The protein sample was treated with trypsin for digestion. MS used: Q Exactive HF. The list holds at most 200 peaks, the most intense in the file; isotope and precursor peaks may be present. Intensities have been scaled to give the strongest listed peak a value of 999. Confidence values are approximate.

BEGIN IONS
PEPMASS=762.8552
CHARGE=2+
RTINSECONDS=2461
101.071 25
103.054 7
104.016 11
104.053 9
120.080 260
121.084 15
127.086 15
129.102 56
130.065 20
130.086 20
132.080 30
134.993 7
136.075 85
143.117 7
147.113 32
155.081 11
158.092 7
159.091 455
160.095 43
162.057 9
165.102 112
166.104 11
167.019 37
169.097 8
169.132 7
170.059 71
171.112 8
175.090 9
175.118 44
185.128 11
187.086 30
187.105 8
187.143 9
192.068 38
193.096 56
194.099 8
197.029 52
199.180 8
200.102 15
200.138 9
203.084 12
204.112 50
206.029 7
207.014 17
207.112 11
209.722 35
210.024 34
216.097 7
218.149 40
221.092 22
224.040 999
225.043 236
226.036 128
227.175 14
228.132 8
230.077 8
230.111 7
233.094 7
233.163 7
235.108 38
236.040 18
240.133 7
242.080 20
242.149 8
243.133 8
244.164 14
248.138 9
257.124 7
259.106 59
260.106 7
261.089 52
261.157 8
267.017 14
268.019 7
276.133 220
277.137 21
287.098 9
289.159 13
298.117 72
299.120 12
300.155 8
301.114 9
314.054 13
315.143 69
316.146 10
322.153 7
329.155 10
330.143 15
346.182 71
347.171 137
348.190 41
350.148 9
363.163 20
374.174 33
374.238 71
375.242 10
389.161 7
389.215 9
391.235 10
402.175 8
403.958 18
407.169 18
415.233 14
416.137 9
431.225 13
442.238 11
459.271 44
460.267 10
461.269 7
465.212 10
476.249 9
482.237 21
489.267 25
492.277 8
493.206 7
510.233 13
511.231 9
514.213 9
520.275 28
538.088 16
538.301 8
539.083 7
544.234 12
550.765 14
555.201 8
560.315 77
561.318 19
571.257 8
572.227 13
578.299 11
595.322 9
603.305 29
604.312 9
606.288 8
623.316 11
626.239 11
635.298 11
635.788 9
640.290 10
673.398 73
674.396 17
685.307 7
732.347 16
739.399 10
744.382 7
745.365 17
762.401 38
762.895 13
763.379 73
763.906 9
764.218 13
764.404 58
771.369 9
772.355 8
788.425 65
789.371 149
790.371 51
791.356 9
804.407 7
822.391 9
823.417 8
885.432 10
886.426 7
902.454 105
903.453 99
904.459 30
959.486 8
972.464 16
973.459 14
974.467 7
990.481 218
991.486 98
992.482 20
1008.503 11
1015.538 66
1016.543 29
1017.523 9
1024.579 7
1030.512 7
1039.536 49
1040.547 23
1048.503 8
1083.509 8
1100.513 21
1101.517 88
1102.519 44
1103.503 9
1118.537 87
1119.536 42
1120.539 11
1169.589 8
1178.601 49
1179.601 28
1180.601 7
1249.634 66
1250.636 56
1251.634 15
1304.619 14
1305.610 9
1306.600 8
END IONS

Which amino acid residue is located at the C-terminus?
The residue is arginine (R).

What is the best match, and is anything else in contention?
GYWQSDDLTLGNR
Probability correct: 0.99

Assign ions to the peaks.
101.071 Imm-Q, 136.075 Imm-Y, 158.092 y(1)-NH3, 159.091 Imm-W, 160.095 Imm-W isotope, 175.118 y(1), 193.096 a(2), 194.099 a(2) isotope, 203.084 b(2)-H2O, 221.092 b(2), 289.159 y(2), 329.155 y(3)-NH3, 346.182 y(3), 389.161 b(3)-H2O, 402.175 internal WQS, 407.169 b(3), 442.238 y(4)-NH3, 459.271 y(4), 550.765 y(10)-H2O^2, 560.315 y(5), 561.318 y(5) isotope, 673.398 y(6), 674.396 y(6) isotope, 788.425 y(7), 885.432 y(8)-H2O, 972.464 y(9)-H2O, 973.459 y(9)-H2O isotope, 974.467 y(9)-H2O 2nd isotope, 990.481 y(9), 991.486 y(9) isotope, 992.482 y(9) 2nd isotope, 1101.517 y(10)-NH3, 1102.519 y(10)-NH3 isotope, 1118.537 y(10), 1119.536 y(10) isotope, 1120.539 y(10) 2nd isotope, 1304.619 y(11)
Another precursor seems to contribute: MELLPPEQVAAEAK (2+, m/z 763.40): 147.113 y(1), 218.149 y(2), 261.089 b(2), 374.174 b(3), 489.267 y(5), 1039.536 y(10), 1179.601 b(11)